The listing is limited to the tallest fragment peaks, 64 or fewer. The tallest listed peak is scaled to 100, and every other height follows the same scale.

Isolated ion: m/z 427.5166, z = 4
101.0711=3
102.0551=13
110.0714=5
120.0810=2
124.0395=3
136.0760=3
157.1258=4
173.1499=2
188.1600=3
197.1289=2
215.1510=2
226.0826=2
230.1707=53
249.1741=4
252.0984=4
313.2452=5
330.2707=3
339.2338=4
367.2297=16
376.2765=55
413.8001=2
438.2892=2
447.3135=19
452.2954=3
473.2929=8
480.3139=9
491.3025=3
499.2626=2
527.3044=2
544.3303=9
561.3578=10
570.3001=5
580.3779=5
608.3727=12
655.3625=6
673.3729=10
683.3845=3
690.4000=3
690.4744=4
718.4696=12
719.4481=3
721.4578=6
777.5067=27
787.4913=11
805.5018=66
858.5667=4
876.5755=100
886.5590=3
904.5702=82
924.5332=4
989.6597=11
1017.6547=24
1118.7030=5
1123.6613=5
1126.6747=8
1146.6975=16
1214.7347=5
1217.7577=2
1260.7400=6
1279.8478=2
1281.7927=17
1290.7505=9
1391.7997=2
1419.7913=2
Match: [TMT6plex]-MK[TMT6plex]SVIENAK[TMT6plex] - 0.99
Modifications: a TMT 6/10/11-plex tag on the N-terminus, a TMT 6/10/11-plex tag on K2 and a TMT 6/10/11-plex tag on K9; Error: +0.2 ppm; Matched intensity: 73%; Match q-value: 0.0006; Taxon: Homo sapiens; Neutral mass: 1706.037 Da; Order not shown by the fragments: M1-K2
Ion assignments: 376.2765 = y1+; 447.3135 = y2+; 561.3578 = y3+; 690.4000 = y4+; 718.4696 = b2+; 805.5018 = b3+; 904.5702 = b4+; 1017.6547 = b5+; 1146.6975 = b6+; 1260.7400 = b7+; 544.3303 = y3-NH3+; 673.3729 = y4-NH3+; 787.4913 = b3-H2O+; 886.5590 = b4-H2O+; 690.4744 = a2+; 777.5067 = a3+; 876.5755 = a4+; 989.6597 = a5+; 1118.7030 = a6+; 102.0551 = imm(E); 230.1707 = tag ion

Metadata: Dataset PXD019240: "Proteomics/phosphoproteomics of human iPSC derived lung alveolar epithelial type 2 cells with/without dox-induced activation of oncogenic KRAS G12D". Source species: Homo sapiens. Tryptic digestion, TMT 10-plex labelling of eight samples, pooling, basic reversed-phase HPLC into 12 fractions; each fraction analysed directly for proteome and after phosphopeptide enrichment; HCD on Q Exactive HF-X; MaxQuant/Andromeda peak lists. The sample: strain: iPSC line with NKX2-1 GFP and SFTPC tdTomato reporters; material: iPSC-derived alveolar epithelial type 2 cells; genotype: doxycycline-inducible KRAS G12D in AAVS1; extract: whole proteome; tmt mix: doxycycline vs vehicle. The protease used was trypsin. MS used: Q Exactive HF-X. Fragment peaks have been charge-reduced to 1+ wherever their charge could be determined.